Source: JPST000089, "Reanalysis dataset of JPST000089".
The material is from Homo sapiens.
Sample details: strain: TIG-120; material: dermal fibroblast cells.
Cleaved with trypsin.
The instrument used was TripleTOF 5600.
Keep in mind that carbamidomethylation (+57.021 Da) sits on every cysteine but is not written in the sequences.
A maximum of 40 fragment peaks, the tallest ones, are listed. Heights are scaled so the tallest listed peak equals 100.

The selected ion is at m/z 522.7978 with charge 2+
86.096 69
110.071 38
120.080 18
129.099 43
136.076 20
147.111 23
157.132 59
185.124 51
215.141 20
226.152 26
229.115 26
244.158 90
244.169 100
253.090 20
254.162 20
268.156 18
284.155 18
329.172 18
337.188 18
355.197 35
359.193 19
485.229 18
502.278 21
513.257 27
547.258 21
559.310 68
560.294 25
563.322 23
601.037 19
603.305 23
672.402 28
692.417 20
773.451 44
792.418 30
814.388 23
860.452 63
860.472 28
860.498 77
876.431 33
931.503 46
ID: LASTISIDPK
Conf.: secure, 99%
Next best: n/a
PTMs: none
Precursor mass error: -5.0 ppm
Share of listed intensity explained: 37%
Marked peaks: 86.096 is Imm-L/I | 147.111 is y1 | 157.132 is a2 | 244.169 is y2 | 355.197 is b4-H2O | 359.193 is y3 | 559.310 is y5 | 672.402 is y6 | 773.451 is y7 | 860.472 is y8 | 931.503 is y9